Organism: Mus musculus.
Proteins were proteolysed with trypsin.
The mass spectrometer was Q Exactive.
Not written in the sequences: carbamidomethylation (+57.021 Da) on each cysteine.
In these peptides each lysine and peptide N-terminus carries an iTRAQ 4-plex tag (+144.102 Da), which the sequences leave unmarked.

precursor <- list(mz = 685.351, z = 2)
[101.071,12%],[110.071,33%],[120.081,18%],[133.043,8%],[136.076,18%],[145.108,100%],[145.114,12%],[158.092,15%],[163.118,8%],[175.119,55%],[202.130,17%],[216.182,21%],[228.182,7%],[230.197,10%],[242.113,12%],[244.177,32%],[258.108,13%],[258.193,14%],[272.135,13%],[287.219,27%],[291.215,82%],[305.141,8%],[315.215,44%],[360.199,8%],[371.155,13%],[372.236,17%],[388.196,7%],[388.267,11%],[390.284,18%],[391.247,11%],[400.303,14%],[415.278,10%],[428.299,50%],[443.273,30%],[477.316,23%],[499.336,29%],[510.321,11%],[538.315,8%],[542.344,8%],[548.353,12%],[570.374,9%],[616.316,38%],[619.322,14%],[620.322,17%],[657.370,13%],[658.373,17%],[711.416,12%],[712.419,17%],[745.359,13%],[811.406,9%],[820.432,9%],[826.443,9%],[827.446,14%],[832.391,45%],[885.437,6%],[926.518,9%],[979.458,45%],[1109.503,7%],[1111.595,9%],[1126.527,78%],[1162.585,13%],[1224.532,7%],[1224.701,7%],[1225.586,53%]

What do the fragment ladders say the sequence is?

In neutral form, the 2+ precursor at m/z 685.351 has a mass of 1368.687 Da.

The y series goes from the C-terminus, and its starting value is water plus a proton (19.018):
y1 175.119: +156.101 = R
y3 360.199: +185.080 = perhaps A + N, or G + Q (order unknown)
y 616.316: +256.117 = possibly Q + Q
y 745.359: +129.043 = E
y 832.391: +87.032 = S
y 979.458: +147.067 = F
y 1126.527: +147.069 = F
Delta (MH+ - last y): 243.17 = V with the terminal +144.10

b ladder, read from the N-terminal end, beginning with a proton (1.007):
b1 244.177: +243.170 = V with the terminal +144.10
b2 391.247: +147.070 = F
b3 538.315: +147.068 = F
b 811.406: +273.091 = a gap, left open

Between the cleavages of b 811.406 and y 616.316, by the precursor mass: 57.02 = G
Between the cleavages of b 811.406 and y 360.199, by the precursor mass: 199.10 = perhaps A + Q (order unknown)

Result: VFFSEG[gap 199.10][gap 185.080]R, incomplete where a mass is shown.

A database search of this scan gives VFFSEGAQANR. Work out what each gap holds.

199.10 = AQ (calculated 199.096)
185.080 = AN (calculated 185.080)
Peptide mass: 1368.691 Da (calculated).

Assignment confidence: 0.99
Fragment assignments: 145.108 tag ion | 1126.527 y10 | 175.119 y1 | 979.458 y9 | 832.391 y8 | 616.316 y6 | 244.177 b1 | 216.182 a1 | 120.081 imm F | 158.092 y1-NH3 | 272.135 y2-NH3 | 745.359 y7 | 258.108 int. EGA | 101.071 imm Q | 391.247 b2 | 510.321 a3 | 811.406 b6 | 360.199 y3 | 538.315 b3 | 1109.503 y10-NH3